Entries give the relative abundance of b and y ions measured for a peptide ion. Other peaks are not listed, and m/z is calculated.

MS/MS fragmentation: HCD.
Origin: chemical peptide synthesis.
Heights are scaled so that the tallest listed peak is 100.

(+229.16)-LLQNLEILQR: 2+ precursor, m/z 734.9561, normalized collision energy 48
moz:175.12 | I:84 | assignment:y1 / moz:303.18 | I:17 | assignment:y2 / moz:343.25 | I:100 | assignment:b1 / moz:416.26 | I:16 | assignment:y3 / moz:456.34 | I:57 | assignment:b2 / moz:529.35 | I:31 | assignment:y4 / moz:584.40 | I:52 | assignment:b3 / moz:658.39 | I:6 | assignment:y5 /
moz:698.44 | I:82 | assignment:b4 / moz:771.47 | I:6 | assignment:y6 / moz:811.52 | I:22 | assignment:b5 / moz:885.52 | I:7 | assignment:y7 / moz:940.57 | I:37 | assignment:b6 / moz:1013.57 | I:6 | assignment:y8 / moz:1053.65 | I:4 | assignment:b7 / moz:1126.66 | I:8 | assignment:y9 /
moz:1294.79 | I:2 | assignment:b9

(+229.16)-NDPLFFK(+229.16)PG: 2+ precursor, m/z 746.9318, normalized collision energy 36
moz:173.09 | I:3 | assignment:y2 / moz:344.21 | I:14 | assignment:b1 / moz:459.24 | I:100 | assignment:b2 / moz:530.35 | I:11 | assignment:y3 / moz:556.29 | I:4 | assignment:b3 / moz:660.89 | I:40 | assignment:b7 2+ / moz:669.38 | I:10 | assignment:b4 / moz:677.42 | I:10 | assignment:y4 /
moz:709.42 | I:1 | assignment:b8 2+ / moz:816.45 | I:11 | assignment:b5 / moz:824.49 | I:8 | assignment:y5 / moz:937.57 | I:2 | assignment:y6 / moz:963.51 | I:8 | assignment:b6 / moz:1034.62 | I:28 | assignment:y7 / moz:1149.65 | I:2 | assignment:y8

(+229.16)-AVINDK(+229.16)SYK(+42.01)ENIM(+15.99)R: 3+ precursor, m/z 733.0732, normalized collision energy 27
moz:175.12 | I:24 | assignment:y1 / moz:301.21 | I:17 | assignment:b1 / moz:322.15 | I:2 | assignment:y2 / moz:400.28 | I:14 | assignment:b2 / moz:435.24 | I:3 | assignment:y3 / moz:513.36 | I:7 | assignment:b3 / moz:549.28 | I:11 | assignment:y4 / moz:550.35 | I:15 | assignment:b6 2+ /
moz:593.86 | I:14 | assignment:b7 2+ / moz:627.40 | I:3 | assignment:b4 / moz:675.40 | I:16 | assignment:b8 2+ / moz:728.40 | I:100 | assignment:y9 2+ / moz:742.43 | I:48 | assignment:b5 / moz:760.45 | I:13 | assignment:b9 2+ / moz:785.91 | I:2 | assignment:y10 2+ / moz:824.97 | I:24 | assignment:b10 2+ /
moz:842.93 | I:3 | assignment:y11 2+ / moz:881.99 | I:11 | assignment:b11 2+ / moz:899.47 | I:7 | assignment:y12 2+ / moz:938.53 | I:12 | assignment:b12 2+ / moz:949.01 | I:5 | assignment:y13 2+ / moz:1012.05 | I:10 | assignment:b13 2+

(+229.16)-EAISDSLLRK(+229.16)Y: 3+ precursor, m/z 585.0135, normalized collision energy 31
moz:359.21 | I:5 | assignment:b1 / moz:430.25 | I:5 | assignment:b2 / moz:461.31 | I:1 | assignment:y5 2+ / moz:504.82 | I:100 | assignment:y6 2+ / moz:539.34 | I:9 | assignment:y2 / moz:543.33 | I:6 | assignment:b3 / moz:562.34 | I:1 | assignment:y7 2+ / moz:605.85 | I:2 | assignment:y8 2+ /
moz:607.85 | I:3 | assignment:b9 2+ / moz:630.37 | I:2 | assignment:b4 / moz:662.40 | I:3 | assignment:y9 2+ / moz:697.91 | I:13 | assignment:y10 2+ / moz:745.39 | I:58 | assignment:b5 / moz:832.42 | I:9 | assignment:b6 / moz:945.51 | I:7 | assignment:b7 / moz:1058.59 | I:1 | assignment:b8

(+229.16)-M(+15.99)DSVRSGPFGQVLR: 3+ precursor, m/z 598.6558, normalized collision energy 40
moz:175.12 | I:100 | assignment:y1 / moz:288.20 | I:9 | assignment:y2 / moz:387.27 | I:7 | assignment:y3 / moz:408.74 | I:14 | assignment:y7 2+ / moz:489.75 | I:7 | assignment:b7 2+ / moz:492.23 | I:5 | assignment:b2 / moz:515.33 | I:5 | assignment:y4 / moz:558.82 | I:2 | assignment:y10 2+ /
moz:572.35 | I:42 | assignment:y5 / moz:579.26 | I:7 | assignment:b3 / moz:611.81 | I:5 | assignment:b9 2+ / moz:640.32 | I:5 | assignment:b10 2+ / moz:651.87 | I:72 | assignment:y12 2+ / moz:704.35 | I:12 | assignment:b11 2+ / moz:709.38 | I:35 | assignment:y13 2+ / moz:719.42 | I:30 | assignment:y6 /
moz:816.47 | I:35 | assignment:y7 / moz:873.49 | I:40 | assignment:y8 / moz:960.53 | I:56 | assignment:y9

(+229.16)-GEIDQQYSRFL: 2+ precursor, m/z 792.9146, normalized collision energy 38
moz:132.10 | I:2 | assignment:y1 / moz:279.17 | I:17 | assignment:y2 / moz:287.19 | I:16 | assignment:b1 / moz:416.23 | I:53 | assignment:b2 / moz:435.27 | I:7 | assignment:y3 / moz:522.30 | I:8 | assignment:y4 / moz:529.32 | I:28 | assignment:b3 / moz:644.35 | I:100 | assignment:b4 /
moz:653.83 | I:22 | assignment:b9 2+ / moz:685.37 | I:7 | assignment:y5 / moz:727.37 | I:3 | assignment:b10 2+ / moz:772.40 | I:26 | assignment:b5 / moz:813.43 | I:5 | assignment:y6 / moz:900.46 | I:27 | assignment:b6 / moz:941.48 | I:50 | assignment:y7 / moz:1056.51 | I:9 | assignment:y8 /
moz:1063.53 | I:6 | assignment:b7 / moz:1150.56 | I:4 | assignment:b8 / moz:1169.59 | I:8 | assignment:y9 / moz:1298.64 | I:3 | assignment:y10

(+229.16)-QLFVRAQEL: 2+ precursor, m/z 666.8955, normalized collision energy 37
moz:132.10 | I:14 | assignment:y1 / moz:358.23 | I:98 | assignment:b1 / moz:437.28 | I:36 | assignment:b5 2+ / moz:460.24 | I:4 | assignment:y4 / moz:471.31 | I:60 | assignment:b2 / moz:472.80 | I:8 | assignment:b6 2+ / moz:536.83 | I:21 | assignment:b7 2+ / moz:601.35 | I:41 | assignment:b8 2+ /
moz:616.34 | I:10 | assignment:y5 / moz:618.38 | I:100 | assignment:b3 / moz:715.41 | I:17 | assignment:y6 / moz:717.45 | I:51 | assignment:b4 / moz:862.48 | I:42 | assignment:y7 / moz:944.59 | I:4 | assignment:b6 / moz:975.56 | I:52 | assignment:y8

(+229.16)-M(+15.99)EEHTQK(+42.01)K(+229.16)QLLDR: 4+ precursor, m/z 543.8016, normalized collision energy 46
moz:175.12 | I:100 | assignment:y1 / moz:290.15 | I:11 | assignment:y2 / moz:377.21 | I:8 | assignment:b1 / moz:386.68 | I:5 | assignment:b4 2+ / moz:403.23 | I:14 | assignment:y3 / moz:501.32 | I:23 | assignment:y6 2+ / moz:506.25 | I:11 | assignment:b2 / moz:510.28 | I:2 | assignment:b8 3+ /
moz:516.31 | I:24 | assignment:y4 / moz:586.37 | I:25 | assignment:y7 2+ / moz:635.29 | I:17 | assignment:b3 / moz:644.37 | I:15 | assignment:y5 / moz:650.40 | I:19 | assignment:y8 2+ / moz:700.92 | I:31 | assignment:y9 2+

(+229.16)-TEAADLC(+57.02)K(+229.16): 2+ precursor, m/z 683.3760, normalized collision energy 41
moz:331.22 | I:34 | assignment:b1 / moz:376.28 | I:35 | assignment:y1 / moz:460.26 | I:44 | assignment:b2 / moz:531.30 | I:28 | assignment:b3 / moz:536.31 | I:35 | assignment:y2 / moz:602.33 | I:20 | assignment:b4 / moz:649.39 | I:48 | assignment:y3 / moz:717.36 | I:100 | assignment:b5 /
moz:764.42 | I:10 | assignment:y4 / moz:830.45 | I:10 | assignment:b6 / moz:835.45 | I:9 | assignment:y5 / moz:906.49 | I:14 | assignment:y6 / moz:1035.53 | I:6 | assignment:y7